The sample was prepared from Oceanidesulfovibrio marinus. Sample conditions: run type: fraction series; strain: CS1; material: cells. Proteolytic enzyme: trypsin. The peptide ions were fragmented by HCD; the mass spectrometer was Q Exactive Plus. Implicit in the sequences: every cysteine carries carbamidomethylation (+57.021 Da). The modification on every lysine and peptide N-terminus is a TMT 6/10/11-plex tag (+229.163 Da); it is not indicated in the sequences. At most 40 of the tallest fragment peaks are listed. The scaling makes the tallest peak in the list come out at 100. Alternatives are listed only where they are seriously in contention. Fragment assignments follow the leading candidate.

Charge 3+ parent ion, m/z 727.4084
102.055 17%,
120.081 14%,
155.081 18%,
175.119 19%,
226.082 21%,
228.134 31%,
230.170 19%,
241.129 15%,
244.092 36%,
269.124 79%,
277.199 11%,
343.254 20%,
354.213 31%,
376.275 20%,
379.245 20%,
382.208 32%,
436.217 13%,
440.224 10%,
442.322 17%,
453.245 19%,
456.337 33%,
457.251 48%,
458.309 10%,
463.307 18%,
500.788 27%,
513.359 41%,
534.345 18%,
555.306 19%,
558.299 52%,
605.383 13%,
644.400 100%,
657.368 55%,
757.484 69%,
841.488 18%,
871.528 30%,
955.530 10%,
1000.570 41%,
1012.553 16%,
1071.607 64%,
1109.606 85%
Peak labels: y_1 +R at 175.119, y_4 +PQG at 457.251, y_5 +T at 558.299, y_6 +V at 657.368, y_8 +IA at 841.488, y_9 +N at 955.530, y_10 +G at 1012.553, y_11 +P at 1109.606, y_11^2 at 555.306, b_1 +I at 343.254, b_2 +V at 442.322, b_3 +A at 513.359, b_4 +M at 644.400, b_5 +L at 757.484, b_6 +N at 871.528, b_7 +E at 1000.570, b_8 +A at 1071.607, y_4-NH3 at 440.224, int(PG) at 155.081, int(NE-H2O) at 226.082, int(LN) at 228.134, int(NE) at 244.092, int(PGN) at 269.124, int(PGNI) at 382.208, int(PGNIA) at 453.245, Imm-E at 102.055, intact tag at 230.170
Ranked matches:
* IVAMLNEAPGNIAVTPQGR	0.99
PTMs: only the fixed ones
Chemical formula: C92[13C]4H163N26[15N]O28S
Share of listed intensity explained: 80%
Backbone bonds with an ion: 15 of 18
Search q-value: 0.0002